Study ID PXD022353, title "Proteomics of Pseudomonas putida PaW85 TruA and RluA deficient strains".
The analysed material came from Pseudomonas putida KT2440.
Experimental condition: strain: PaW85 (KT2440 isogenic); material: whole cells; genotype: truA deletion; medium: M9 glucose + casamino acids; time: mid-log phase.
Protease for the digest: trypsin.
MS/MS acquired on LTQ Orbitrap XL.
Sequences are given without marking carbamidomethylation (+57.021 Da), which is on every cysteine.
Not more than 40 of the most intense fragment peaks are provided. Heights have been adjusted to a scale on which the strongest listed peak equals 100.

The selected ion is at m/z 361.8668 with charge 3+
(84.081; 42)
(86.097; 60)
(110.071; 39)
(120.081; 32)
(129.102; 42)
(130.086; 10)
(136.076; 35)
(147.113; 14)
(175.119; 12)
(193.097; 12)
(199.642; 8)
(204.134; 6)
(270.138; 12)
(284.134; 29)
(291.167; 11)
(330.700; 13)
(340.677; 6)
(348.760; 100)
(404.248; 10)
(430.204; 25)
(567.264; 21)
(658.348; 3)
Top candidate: RGTDHLLSGK 0.99
Molecular formula: C45H78N16O15
Theoretical neutral mass: 1082.5833 Da
Backbone bonds with an ion: 6 of 9
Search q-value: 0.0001
Source protein: Adenosylhomocysteinase (ahcY, A5WA09)
Protein positions: 213-222
Protein's organism: Pseudomonas putida
Assigned peaks: [(84.08, "imm. K-NH3"), (86.10, "imm. L/I"), (110.07, "imm. H"), (129.10, "y1-H2O"), (130.09, "y1-NH3"), (147.11, "y1"), (204.13, "y2"), (284.13, "b5++"), (291.17, "y3"), (340.68, "b6++"), (404.25, "y4"), (430.20, "b4"), (567.26, "b5")]